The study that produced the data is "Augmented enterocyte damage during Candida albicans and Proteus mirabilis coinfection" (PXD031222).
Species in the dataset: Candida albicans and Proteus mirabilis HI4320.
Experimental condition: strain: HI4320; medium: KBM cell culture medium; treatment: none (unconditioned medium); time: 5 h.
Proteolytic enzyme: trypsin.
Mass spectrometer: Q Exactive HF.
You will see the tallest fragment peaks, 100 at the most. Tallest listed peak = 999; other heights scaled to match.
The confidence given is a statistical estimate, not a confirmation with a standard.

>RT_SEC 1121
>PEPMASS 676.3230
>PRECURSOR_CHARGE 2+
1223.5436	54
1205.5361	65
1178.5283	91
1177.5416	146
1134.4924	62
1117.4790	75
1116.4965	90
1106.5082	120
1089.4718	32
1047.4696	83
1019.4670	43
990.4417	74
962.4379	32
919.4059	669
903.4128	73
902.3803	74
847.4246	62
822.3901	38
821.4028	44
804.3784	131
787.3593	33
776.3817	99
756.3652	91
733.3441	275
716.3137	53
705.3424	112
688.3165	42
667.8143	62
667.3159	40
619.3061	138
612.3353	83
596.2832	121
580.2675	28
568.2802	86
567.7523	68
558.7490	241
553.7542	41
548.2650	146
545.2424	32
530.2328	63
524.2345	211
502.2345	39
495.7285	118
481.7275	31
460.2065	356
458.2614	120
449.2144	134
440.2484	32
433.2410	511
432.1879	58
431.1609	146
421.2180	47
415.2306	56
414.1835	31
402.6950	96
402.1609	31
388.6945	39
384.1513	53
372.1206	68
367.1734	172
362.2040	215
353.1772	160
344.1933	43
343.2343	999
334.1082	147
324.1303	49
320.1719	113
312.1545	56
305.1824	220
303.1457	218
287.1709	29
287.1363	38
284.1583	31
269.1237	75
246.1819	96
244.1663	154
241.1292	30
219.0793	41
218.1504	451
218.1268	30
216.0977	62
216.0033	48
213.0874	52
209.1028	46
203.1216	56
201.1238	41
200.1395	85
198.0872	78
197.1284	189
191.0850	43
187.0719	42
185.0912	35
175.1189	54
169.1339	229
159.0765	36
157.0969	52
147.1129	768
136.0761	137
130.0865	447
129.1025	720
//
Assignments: 129.1025 -> y1-H2O; 130.0865 -> y1-NH3; 136.0761 -> Y immonium; 147.1129 -> y1; 159.0765 -> internal-SA; 187.0719 -> internal-AD; 198.0872 -> internal-AGS-H2O; 200.1395 -> y2-H2O; 201.1238 -> y2-NH3; 209.1028 -> internal-HA; 216.0977 -> internal-AGS; 218.1504 -> y2; 287.1363 -> internal-AGSA; 287.1709 -> y3-H2O; 303.1457 -> b2-NH3; 305.1824 -> y3; 320.1719 -> b2; 324.1303 -> internal-HAD; 344.1933 -> y4-H2O; 362.2040 -> y4; 402.6950 -> b6(2+); 415.2306 -> y5-H2O; 421.2180 -> a3; 432.1879 -> b3-NH3; 433.2410 -> y5; 449.2144 -> b3; 460.2065 -> b7(2+); 495.7285 -> b8(2+); 524.2345 -> b9(2+); 548.2650 -> y6; 558.7490 -> b10-H2O(2+); 567.7523 -> b10(2+); 596.2832 -> b4; 619.3061 -> y7; 667.3159 -> p-H2O(2+); 667.8143 -> p-NH3(2+); 705.3424 -> a5; 716.3137 -> b5-NH3; 733.3441 -> b5; 756.3652 -> y8; 776.3817 -> a6; 787.3593 -> b6-NH3; 804.3784 -> b6; 902.3803 -> b7-NH3; 919.4059 -> b7; 990.4417 -> b8; 1019.4670 -> a9; 1047.4696 -> b9; 1106.5082 -> a10; 1116.4965 -> b10-H2O; 1117.4790 -> b10-NH3; 1134.4924 -> b10; 1177.5416 -> a11; 1205.5361 -> b11
Call: YREFHADAGSAK
Probability correct: 99%
Close rivals: none in contention
Modified residues: none
Monoisotopic mass: 1350.6317 Da
Precursor mass error: -0.2 ppm
Bonds covered: 10 of 11
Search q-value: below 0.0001
Source protein: Protease HtpX (htpX, B4ETJ0)
Residues: 219-230
Precursor neutral mass: 1350.631 Da